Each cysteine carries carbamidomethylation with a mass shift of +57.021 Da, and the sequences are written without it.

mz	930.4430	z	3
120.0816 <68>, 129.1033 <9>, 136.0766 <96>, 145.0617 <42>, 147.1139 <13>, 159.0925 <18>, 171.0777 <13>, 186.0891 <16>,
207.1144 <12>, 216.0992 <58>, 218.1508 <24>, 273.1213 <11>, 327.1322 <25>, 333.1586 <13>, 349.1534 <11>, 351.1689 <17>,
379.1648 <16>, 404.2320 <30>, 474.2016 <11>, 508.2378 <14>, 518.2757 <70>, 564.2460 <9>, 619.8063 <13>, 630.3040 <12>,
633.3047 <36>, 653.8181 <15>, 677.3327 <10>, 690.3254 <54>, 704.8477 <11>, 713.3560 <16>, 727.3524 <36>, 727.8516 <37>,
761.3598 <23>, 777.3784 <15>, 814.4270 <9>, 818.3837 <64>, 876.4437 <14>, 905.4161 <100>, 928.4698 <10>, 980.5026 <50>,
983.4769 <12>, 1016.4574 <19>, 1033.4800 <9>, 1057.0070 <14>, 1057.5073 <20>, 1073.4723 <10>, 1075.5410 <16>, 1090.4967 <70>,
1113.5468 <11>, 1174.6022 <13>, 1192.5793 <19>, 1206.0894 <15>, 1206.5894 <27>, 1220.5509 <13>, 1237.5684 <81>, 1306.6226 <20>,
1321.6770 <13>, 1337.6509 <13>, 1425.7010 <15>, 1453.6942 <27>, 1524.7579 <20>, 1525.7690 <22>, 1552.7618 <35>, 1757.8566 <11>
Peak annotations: 147.1139 -> y(1) +K | 218.1508 -> y(2) +A | 404.2320 -> y(3) +W | 518.2757 -> y(4) +N | 633.3047 -> y(5) +N[+0.9840] | 690.3254 -> y(6) +G | 761.3598 -> y(7) +A | 818.3837 -> y(8) +G | 905.4161 -> y(9) +S | 1033.4800 -> y(10) +Q | 1090.4967 -> y(11) +G | 1237.5684 -> y(12) +F | 983.4769 -> y(18)^2 | 1057.0070 -> y(19)^2 +F | 1113.5468 -> y(20)^2 +L | 1206.0894 -> y(22)^2 +GQ | 145.0617 -> b(2) +SG | 216.0992 -> b(3) +A | 379.1648 -> b(4) +Y | 564.2460 -> b(6) +GQ | 677.3327 -> b(7) +L | 980.5026 -> b(9) +FR | 1192.5793 -> b(11) +PD | 1306.6226 -> b(12) +N | 653.8181 -> b(12)^2 | 1453.6942 -> b(13) +F | 727.3524 -> b(13)^2 | 1552.7618 -> b(14) +V | 129.1033 -> y(1)-H2O | 1016.4574 -> y(10)-NH3 | 508.2378 -> y(10)-H2O^2 | 1073.4723 -> y(11)-NH3 | 1220.5509 -> y(12)-NH3 | 351.1689 -> a(4) | 1425.7010 -> a(13) | 186.0891 -> GQ internal | 273.1213 -> GQS internal | 327.1322 -> PDN internal | 333.1586 -> FGQ internal | 349.1534 -> YGQ internal | 474.2016 -> PDNF internal | 120.0816 -> imm F | 136.0766 -> imm Y | 159.0925 -> imm W | 727.8516 -> b(13)^2 13C | 1057.5073 -> y(19)^2 13C | 1206.5894 -> y(22)^2 13C
Possible peptides:
- SGAYGQLFRPDNFVFGQSGAGN[+0.9840]NWAK (0.95)
Molecular formula: C126H177N35O38
Mass error: +2.8 ppm
Share of listed intensity explained: 86%
Bonds covered: 22 of 25
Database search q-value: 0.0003
Measured neutral mass: 2788.307 Da
Order taken from the database: S1-G2, G5-Q6, P10-D11

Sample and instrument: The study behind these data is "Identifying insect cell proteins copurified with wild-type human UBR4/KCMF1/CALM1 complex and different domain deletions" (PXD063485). Material from Trichoplusia ni was analysed. Sample conditions: strain: High Five cells; material: purified recombinant human UBR4/KCMF1/CALM1 complex with copurified insect proteins; extract: HisTrap affinity and size-exclusion purification. Protein digestion was performed with trypsin. Spectra were recorded on Orbitrap Exploris 480 using HCD fragmentation.